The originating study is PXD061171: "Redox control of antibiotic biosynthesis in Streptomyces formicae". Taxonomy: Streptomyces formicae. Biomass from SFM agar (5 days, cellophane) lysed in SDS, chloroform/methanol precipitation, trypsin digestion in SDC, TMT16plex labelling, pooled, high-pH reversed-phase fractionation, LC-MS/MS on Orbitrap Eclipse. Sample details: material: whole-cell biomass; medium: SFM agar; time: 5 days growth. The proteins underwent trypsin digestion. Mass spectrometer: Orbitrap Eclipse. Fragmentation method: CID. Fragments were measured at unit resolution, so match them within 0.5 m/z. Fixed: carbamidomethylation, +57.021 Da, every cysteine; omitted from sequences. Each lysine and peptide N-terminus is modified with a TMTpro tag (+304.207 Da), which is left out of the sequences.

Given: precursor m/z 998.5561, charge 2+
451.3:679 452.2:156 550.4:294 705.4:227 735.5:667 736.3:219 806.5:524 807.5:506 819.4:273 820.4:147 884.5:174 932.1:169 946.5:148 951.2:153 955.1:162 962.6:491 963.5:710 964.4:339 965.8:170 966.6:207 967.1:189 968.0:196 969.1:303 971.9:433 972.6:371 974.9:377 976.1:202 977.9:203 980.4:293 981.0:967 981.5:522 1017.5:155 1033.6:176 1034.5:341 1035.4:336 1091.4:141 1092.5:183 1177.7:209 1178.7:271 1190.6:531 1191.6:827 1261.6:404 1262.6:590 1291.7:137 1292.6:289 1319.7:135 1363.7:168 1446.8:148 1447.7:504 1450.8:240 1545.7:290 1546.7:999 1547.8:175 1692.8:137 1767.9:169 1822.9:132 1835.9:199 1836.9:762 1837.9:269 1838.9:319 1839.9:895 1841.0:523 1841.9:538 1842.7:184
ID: GGQSANGSAGVAGQVK
How sure: secure
Calculated mass: 1995.0994 Da | Mass error: -0.9 ppm | Share of listed intensity explained: 34% | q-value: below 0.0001 | From protein: Phosphate-binding protein (KY5_3809, A0A291QBG6) | Position in protein: 228-243 | Observed mass: 1995.098 Da | Order taken from the database: G1-A5, G7-S8, G13-Q14
Interpreted peaks:
  451.3 y1
  452.2 y1 iso1
  550.4 y2
  705.4 b5
  735.5 y4
  736.3 y4 iso1
  806.5 y5
  819.4 b6
  820.4 b6 iso1
  946.5 b8-NH3
  962.6 y7
  963.5 b8
  964.4 b8 iso1
  1017.5 b9-NH3
  1033.6 y8
  1034.5 b9
  1091.4 b10
  1177.7 y10
  1190.6 b11
  1261.6 b12
  1291.7 y11
  1446.8 b14
  1545.7 b15